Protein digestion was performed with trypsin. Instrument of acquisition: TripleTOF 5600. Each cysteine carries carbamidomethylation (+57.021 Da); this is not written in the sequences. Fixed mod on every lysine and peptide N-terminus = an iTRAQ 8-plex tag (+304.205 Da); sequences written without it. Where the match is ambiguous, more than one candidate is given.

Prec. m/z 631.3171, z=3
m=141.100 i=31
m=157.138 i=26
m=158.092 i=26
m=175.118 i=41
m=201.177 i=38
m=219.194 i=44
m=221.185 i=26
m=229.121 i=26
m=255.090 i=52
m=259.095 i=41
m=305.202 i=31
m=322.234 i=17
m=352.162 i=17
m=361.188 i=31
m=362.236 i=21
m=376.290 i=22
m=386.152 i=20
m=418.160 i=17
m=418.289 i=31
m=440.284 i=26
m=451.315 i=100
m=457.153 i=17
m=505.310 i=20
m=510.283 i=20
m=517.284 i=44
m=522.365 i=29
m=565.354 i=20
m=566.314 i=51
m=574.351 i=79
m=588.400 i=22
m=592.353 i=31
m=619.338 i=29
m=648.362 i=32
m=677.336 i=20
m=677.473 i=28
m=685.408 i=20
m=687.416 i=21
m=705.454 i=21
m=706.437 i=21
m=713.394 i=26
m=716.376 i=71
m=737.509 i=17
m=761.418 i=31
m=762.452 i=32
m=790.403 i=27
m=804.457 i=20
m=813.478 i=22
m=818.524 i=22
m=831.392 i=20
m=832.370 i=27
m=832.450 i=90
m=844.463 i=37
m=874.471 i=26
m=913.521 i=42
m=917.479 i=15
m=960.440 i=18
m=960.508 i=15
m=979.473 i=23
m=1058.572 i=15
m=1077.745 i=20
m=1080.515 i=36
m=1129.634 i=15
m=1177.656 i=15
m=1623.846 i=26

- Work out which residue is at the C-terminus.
  Arginine [R].

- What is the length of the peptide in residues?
  It has 15 residues.

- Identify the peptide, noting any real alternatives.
  #1 GFGFVTFAEDGVADR 0.99

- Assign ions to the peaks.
  m/z 158.092: y1-NH3+
m/z 175.118: y1+
m/z 361.188: y3+
m/z 362.236: b1+
m/z 566.314: b3+
m/z 713.394: b4+
m/z 832.370: y8+
m/z 913.521: b6+
m/z 1080.515: y10+